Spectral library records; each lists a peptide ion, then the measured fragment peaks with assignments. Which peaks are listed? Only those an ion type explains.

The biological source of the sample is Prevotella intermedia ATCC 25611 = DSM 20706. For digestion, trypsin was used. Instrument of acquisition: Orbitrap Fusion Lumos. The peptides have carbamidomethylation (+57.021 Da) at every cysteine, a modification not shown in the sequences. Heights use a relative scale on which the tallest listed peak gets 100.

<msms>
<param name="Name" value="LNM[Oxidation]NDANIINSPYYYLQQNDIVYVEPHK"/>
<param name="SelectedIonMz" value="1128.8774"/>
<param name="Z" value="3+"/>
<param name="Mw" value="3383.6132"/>
<mz_values>136.075 147.113 186.088 200.140 202.083 211.108 228.134 233.128 235.119 261.123 262.086 266.161 284.172 299.170 343.160 348.156 358.137 363.214 375.169 377.113 381.224 415.157 424.187 462.201 491.154 492.256 510.268 511.220 587.250 604.239 609.336 611.282 658.253 675.278 700.338 771.312 772.295 772.398 789.322 828.398 871.466 884.389 885.380 902.403 984.551 998.460 1015.484 1099.575 1213.620 1216.568 1323.667 1324.655 1341.677 1342.682 1451.727 1452.711 1469.736 1582.818 1745.886</mz_values>
<intensity_values>57 7 5 9 7 5 18 14 40 16 12 10 37 6 6 7 9 17 8 7 100 7 13 5 10 27 35 9 14 10 24 6 7 17 6 7 18 71 20 9 34 12 30 27 19 15 14 17 29 7 8 20 19 20 9 23 23 22 16</intensity_values>
<ann>"Y immonium" "y1" "int(AN)" "a2" "int(NS)" "b2-NH3" "b2" "int(PY-CO)" "int(PH)" "int(PY)" "int(NM[Oxidation])" "y2-H2O" "y2" "int(ANI)" "int(NDI)" "int(SPY)" "int(QND)" "y3-H2O" "b3" "int(M[Oxidation]ND)" "y3" "int(NDAN)" "int(PYY)" "int(NSPY)" "int(NM[Oxidation]ND)" "y4-H2O" "y4" "int(SPYY)" "int(PYYY)" "b5" "y5" "b6-CH4SO" "b6-NH3" "b6" "int(PYYYL)" "b7-H2O" "b7-NH3" "y6" "b7" "int(PYYYLQ)" "y7" "b8-H2O" "b8-NH3" "b8" "y8" "b9-NH3" "b9" "y9" "y10" "b11" "y11-H2O" "y11-NH3" "y11" "y11 isotope" "y12-H2O" "y12-NH3" "y12" "y13" "y14"</ann>
</msms>
Probability: 0.99

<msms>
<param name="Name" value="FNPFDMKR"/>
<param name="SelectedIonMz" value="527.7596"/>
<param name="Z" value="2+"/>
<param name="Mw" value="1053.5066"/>
<mz_values>120.080 175.119 217.133 234.124 245.092 245.128 262.118 303.214 348.678 360.155 397.205 434.254 445.714 454.226 519.247 549.281 619.290 696.349 775.391 776.373 793.401 890.418 907.442</mz_values>
<intensity_values>51 9 8 8 14 4 27 1 2 4 73 9 3 8 3 19 1 20 1 3 100 2 2</intensity_values>
<ann>"F immonium" "y1" "int(PF-CO)" "a2" "b2-NH3" "int(PF)" "b2" "y2" "y5++" "int(PFD)" "y6++" "y3" "y7-NH3++" "y7++" "precursor-NH3++" "y4" "int(PFDMK)" "y5" "y6-H2O" "y6-NH3" "y6" "y7-NH3" "y7"</ann>
</msms>
Probability: 0.99

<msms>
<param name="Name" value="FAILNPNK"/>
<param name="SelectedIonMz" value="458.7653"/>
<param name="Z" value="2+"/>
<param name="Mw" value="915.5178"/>
<mz_values>84.080 86.096 120.080 129.102 130.086 147.112 185.128 191.117 199.180 212.102 219.112 227.174 228.134 261.156 332.197 340.197 341.182 341.217 358.208 454.239 455.225 472.251 585.335 698.419 769.455</mz_values>
<intensity_values>8 21 100 12 3 6 2 34 5 7 24 2 3 2 4 3 5 1 34 2 5 15 18 22 12</intensity_values>
<ann>"K-NH3 immonium" "L/I immonium" "F immonium" "y1-H2O" "y1-NH3" "y1" "int(AI)" "a2" "int(IL-CO)" "int(NP)" "b2" "int(IL)" "int(LN)" "y2" "b3" "y3-H2O" "y3-NH3" "int(ILN)" "y3" "y4-H2O" "y4-NH3" "y4" "y5" "y6" "y7"</ann>
</msms>
Probability: 0.99

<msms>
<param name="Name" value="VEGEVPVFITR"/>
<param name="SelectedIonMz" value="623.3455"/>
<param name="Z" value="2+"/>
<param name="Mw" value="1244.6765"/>
<mz_values>86.096 102.055 120.080 159.076 169.133 175.118 187.070 187.143 197.128 201.123 215.138 229.118 258.143 261.158 276.167 286.139 298.102 316.113 344.197 366.723 387.187 389.251 397.171 415.182 416.258 486.255 514.249 536.318 715.417 732.440 831.508 960.551 1017.572 1146.614</mz_values>
<intensity_values>10 3 7 2 3 7 5 6 3 31 2 40 2 3 4 15 3 11 3 8 7 3 4 19 2 3 2 4 2 100 22 4 66 10</intensity_values>
<ann>"L/I immonium" "E immonium" "F immonium" "int(EG-CO)" "int(VP-CO)" "y1" "int(EG)" "int(IT-CO)" "int(VP)" "a2" "int(IT)" "b2" "a3" "int(FI)" "y2" "b3" "int(EGE-H2O)" "int(EGE)" "int(PVF)" "y6++" "a4" "y3" "b4-H2O" "b4" "y7++" "a5" "b5" "y4" "y6-NH3" "y6" "y7" "y8" "y9" "y10"</ann>
</msms>
Probability: 0.99

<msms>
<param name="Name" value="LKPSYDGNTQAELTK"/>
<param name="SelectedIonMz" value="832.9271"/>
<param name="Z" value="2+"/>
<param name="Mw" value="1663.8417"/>
<mz_values>129.102 130.086 136.075 147.113 157.097 167.081 185.092 201.087 215.139 223.107 225.160 226.155 230.150 242.186 248.160 251.102 279.097 314.172 322.212 329.146 330.145 348.155 361.244 366.129 430.192 463.182 472.275 490.286 520.204 561.324 620.296 634.247 672.356 689.382 703.332 712.338 767.378 767.877 776.385 790.429 887.453 904.471 943.484 944.474 961.493 1058.513 1059.499 1076.519 1104.528 1175.571 1221.572 1239.582 1304.605 1308.603 1326.613 1405.655 1417.698 1423.665</mz_values>
<intensity_values>100 3 7 7 8 3 16 1 1 3 3 1 3 14 15 1 1 1 2 1 6 4 10 2 1 15 1 7 2 10 2 3 2 6 8 78 2 2 12 10 1 4 2 2 28 2 2 26 1 1 2 24 2 4 28 6 1 65</intensity_values>
<ann>"y1-H2O" "y1-NH3" "Y immonium" "y1" "int(PS-CO)" "int(PS-H2O)" "int(PS)" "int(AE)" "int(LT)" "int(SY-CO)" "b2-NH3" "int(KP)" "y2-H2O" "b2" "y2" "int(SY)" "int(YD)" "int(AEL)" "b3-NH3" "int(QAE)" "int(PSY-H2O)" "int(PSY)" "y3" "int(SYD)" "int(TQAE)" "int(PSYD)" "y4-H2O" "y4" "int(PSYDG)" "y5" "y11++" "int(PSYDGN)" "y6-NH3" "y6" "y13-H2O++" "y13++" "y14-H2O++" "y14-NH3++" "y14++" "y7" "y8-NH3" "y8" "y9-H2O" "y9-NH3" "y9" "y10-H2O" "y10-NH3" "y10" "b10" "b11" "y11-H2O" "y11" "b12" "y12-H2O" "y12" "y13-H2O" "b13" "y13"</ann>
</msms>
Probability: 0.99